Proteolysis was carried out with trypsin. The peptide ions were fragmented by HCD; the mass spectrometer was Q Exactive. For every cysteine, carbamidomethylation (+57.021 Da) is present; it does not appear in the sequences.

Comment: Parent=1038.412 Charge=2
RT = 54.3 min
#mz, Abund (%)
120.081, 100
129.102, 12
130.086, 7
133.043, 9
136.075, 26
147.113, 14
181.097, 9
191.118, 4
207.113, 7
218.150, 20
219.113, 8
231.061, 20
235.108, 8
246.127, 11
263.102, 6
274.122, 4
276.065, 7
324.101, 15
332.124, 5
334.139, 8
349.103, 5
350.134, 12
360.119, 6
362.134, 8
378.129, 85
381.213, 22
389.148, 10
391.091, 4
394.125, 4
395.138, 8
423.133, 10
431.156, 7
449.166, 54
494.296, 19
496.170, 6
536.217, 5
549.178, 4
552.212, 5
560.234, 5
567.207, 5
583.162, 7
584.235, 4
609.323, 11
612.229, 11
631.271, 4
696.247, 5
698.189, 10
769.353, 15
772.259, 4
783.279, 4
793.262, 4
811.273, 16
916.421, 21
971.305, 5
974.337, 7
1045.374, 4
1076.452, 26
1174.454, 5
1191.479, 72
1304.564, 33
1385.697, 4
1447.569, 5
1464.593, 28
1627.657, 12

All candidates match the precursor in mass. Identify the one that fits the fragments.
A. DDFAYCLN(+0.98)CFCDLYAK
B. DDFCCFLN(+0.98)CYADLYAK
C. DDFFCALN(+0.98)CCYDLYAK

Choice A (DDFAYCLN(+0.98)CFCDLYAK). Matched ions (b and y): 17 for A, 8 for B and 7 for C.

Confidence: confident
Assigned peaks:
| m/z | ion |
|---|---|
| 147.113 | y1 |
| 218.150 | y2 |
| 381.213 | y3 |
| 494.296 | y4 |
| 609.323 | y5 |
| 769.353 | y6 |
| 916.421 | y7 |
| 1076.452 | y8 |
| 1191.479 | y9 |
| 1304.564 | y10 |
| 1464.593 | y11 |
| 1627.657 | y12 |
| 231.061 | b2 |
| 378.129 | b3 |
| 449.166 | b4 |
| 612.229 | b5 |
| 772.259 | b6 |
| 129.102 | y1-H2O |
| 130.086 | y1-NH3 |
| 1174.454 | y9-NH3 |
| 1447.569 | y11-NH3 |
| 360.119 | b3-H2O |
| 431.156 | b4-H2O |
| 350.134 | a3 |
| 584.235 | a5 |
| 191.118 | int(FA-CO) |
| 207.113 | int(AY-CO) |
| 219.113 | int(FA) |
| 235.108 | int(AY) |
| 246.127 | int(CL-CO) |
| 263.102 | int(DF) |
| 274.122 | int(CL) |
| 276.065 | int(N(+0.98)C) |
| 324.101 | int(YC) |
| 334.139 | int(DFA) |
| 389.148 | int(CLN(+0.98)) |
| 395.138 | int(AYC) |
| 423.133 | int(N(+0.98)CF) |
| 536.217 | int(LN(+0.98)CF) |
| 549.178 | int(CLN(+0.98)C) |
| 552.212 | int(YCLN(+0.98)) |
| 583.162 | int(N(+0.98)CFC) |
| 120.081 | imm. F |
| 133.043 | imm. C(cam) |
| 136.075 | imm. Y |